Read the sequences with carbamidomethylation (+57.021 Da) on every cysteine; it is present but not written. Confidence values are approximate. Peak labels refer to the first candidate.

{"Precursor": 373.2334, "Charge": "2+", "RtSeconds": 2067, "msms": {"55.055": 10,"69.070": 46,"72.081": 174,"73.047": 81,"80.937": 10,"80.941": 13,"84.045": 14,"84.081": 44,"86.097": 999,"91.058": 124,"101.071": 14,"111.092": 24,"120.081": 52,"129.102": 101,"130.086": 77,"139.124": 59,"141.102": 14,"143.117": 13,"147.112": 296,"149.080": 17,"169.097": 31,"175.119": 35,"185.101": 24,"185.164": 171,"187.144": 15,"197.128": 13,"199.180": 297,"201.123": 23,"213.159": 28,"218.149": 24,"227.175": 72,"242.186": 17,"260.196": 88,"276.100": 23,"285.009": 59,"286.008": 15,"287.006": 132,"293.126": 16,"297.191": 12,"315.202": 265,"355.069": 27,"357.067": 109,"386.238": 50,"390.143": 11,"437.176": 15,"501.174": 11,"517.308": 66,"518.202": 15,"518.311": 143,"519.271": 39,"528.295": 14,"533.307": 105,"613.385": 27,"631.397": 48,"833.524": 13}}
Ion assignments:
147.112  y1
218.149  y2
315.202  y3
386.238  y4
533.307  y5
213.159  b2
129.102  y1-H2O
130.086  y1-NH3
201.123  y2-NH3
297.191  y3-H2O
185.164  a2
141.102  int. AP-CO
169.097  int. AP
72.081  immonium V
84.081  immonium K-NH3
86.097  immonium L/I
120.081  immonium F
Rank 1: VIFAPAK
Est. probability: 0.99
Molecular formula: C37H60N8O8 | Theoretical neutral mass: 744.4534 Da | Error: -1.6 ppm | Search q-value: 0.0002 | From protein: Ig-like domain-containing protein (A0A5K4FAN4) | Residues: 810-816 | Taxon: Schistosoma mansoni | Stretches of unproven order: V1-I2

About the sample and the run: This one is from Schistosoma mansoni. Sample details: material: esophageal fragment of adult worm; time: adult, 45 days after mouse infection. The peptides result from digestion with trypsin. The mass spectrometer was Q Exactive HF.